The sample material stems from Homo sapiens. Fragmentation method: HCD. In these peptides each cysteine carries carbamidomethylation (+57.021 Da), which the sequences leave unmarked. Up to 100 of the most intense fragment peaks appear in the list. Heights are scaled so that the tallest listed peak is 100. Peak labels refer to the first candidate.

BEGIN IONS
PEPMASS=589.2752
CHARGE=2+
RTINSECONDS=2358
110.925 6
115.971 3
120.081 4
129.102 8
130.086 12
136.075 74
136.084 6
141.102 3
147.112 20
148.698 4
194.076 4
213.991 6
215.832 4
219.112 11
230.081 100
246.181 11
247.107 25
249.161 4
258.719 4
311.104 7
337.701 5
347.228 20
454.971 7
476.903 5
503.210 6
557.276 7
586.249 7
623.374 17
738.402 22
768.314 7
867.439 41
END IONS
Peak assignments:
y1: 147.112
y2: 246.181
y3: 347.228
y5: 623.374
y6: 738.402
y7: 867.439
b2: 311.104
y1-H2O: 129.102
y1-NH3: 130.086
b2-CH4SO: 247.107
parent-CH4SO 2+: 557.276
imm(Y): 136.075
Interpretation: YM(ox)EDYLTVK, probability 99%
Modified residues: oxidation on M2; Calculated mass: 1176.5373 Da; Precursor error: -1.2 ppm; Share of listed intensity explained: 58%; Bonds covered: 6 of 8; Source protein: Protein arginine N-methyltransferase 1 (PRMT1, Q99873); Organism: Homo sapiens